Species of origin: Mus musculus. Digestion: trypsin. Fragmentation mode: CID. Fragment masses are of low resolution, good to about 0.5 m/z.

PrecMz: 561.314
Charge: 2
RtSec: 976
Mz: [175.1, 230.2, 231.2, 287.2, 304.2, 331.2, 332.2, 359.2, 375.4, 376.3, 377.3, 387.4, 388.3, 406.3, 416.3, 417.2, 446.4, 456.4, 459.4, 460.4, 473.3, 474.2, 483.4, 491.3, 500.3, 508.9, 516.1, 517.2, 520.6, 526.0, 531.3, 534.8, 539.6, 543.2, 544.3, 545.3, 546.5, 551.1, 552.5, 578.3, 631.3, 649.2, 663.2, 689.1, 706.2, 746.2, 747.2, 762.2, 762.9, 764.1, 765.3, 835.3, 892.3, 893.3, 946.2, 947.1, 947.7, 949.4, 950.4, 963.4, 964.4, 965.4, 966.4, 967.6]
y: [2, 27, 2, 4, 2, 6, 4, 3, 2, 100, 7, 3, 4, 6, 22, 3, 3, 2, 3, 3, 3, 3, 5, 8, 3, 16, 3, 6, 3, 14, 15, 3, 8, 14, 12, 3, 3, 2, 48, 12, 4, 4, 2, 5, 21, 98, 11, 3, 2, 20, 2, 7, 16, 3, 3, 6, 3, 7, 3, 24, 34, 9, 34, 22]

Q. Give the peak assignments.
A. 287.2 is b(1); 359.2 is y(1)-NH3; 376.3 is y(1); 377.3 is y(1) M+1; 491.3 is y(2); 552.5 is precursor-H2O(2+); 578.3 is y(3); 746.2 is b(6); 747.2 is b(6) M+1; 764.1 is y(5); 765.3 is y(5) M+1; 835.3 is y(6)

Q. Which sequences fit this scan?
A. [TMT6plex]-GADASDK[TMT6plex]
Match probability: 99%

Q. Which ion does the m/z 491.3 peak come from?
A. At m/z 491.3 the ion is y(2), which denotes the last 2 residues (DK), charge 1+.

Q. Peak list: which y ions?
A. y1, y2, y3, y5 and y6.